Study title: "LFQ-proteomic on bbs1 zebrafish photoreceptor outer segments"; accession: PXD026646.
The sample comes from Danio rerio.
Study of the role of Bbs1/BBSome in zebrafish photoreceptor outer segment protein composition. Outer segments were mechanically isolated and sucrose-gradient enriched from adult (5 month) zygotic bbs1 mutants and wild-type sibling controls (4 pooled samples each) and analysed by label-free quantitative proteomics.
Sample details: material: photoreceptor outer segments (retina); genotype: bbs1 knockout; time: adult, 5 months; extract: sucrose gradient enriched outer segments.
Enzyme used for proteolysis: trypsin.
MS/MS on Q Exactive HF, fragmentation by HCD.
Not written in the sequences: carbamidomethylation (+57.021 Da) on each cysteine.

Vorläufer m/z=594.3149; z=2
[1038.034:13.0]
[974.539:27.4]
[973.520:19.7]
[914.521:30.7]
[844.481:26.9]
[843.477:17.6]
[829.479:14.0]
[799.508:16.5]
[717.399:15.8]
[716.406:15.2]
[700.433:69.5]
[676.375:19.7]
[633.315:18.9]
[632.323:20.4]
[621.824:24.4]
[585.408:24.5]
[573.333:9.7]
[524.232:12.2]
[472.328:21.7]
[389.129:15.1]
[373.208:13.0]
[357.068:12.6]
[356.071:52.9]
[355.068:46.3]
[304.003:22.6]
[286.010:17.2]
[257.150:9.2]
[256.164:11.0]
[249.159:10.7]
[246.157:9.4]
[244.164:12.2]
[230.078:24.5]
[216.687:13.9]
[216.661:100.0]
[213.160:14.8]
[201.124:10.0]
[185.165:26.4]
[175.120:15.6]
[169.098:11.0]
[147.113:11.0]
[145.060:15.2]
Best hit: SGEDVDIILAR
How sure: high, 99%
Also possible: none close
Mods: none
Bond coverage: 8 of 10
From protein: Rap guanine nucleotide exchange factor 4-like (rapgef4b, A8WFT8)
Interpreted peaks: 175.120 -> y1; 246.157 -> y2; 472.328 -> y4; 585.408 -> y5; 700.433 -> y6; 799.508 -> y7; 914.521 -> y8; 145.060 -> b2; 389.129 -> b4